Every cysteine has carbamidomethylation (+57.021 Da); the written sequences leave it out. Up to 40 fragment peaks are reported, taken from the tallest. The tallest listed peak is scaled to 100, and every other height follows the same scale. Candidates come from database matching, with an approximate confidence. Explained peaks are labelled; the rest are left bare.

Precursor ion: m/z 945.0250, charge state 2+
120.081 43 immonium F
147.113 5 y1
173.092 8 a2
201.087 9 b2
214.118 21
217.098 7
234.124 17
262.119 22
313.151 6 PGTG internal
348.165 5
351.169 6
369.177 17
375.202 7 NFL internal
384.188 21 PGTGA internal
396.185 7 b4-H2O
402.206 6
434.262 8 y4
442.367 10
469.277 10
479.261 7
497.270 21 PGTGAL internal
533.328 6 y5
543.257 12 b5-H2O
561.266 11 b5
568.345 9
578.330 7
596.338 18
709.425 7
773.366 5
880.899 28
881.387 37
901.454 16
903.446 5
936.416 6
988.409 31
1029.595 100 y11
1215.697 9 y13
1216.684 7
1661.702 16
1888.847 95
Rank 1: EAVNFLSVPGTGALVLSSK
Chance of being right: 0.90
Modifications: none
Calculated monoisotopic mass: 1888.0306 Da
Protein: Extracellular solute-binding protein (HMPREF9195_01129, A0AA87NQK7)
Residues: 354-372
Neutral mass: 1888.035 Da

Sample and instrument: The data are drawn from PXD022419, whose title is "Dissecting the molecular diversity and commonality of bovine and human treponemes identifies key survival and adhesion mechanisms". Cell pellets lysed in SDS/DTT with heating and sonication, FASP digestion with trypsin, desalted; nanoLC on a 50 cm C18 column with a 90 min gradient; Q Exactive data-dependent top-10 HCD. Experimental condition: material: cell pellet. Digested with trypsin. The measurements were made on Q Exactive.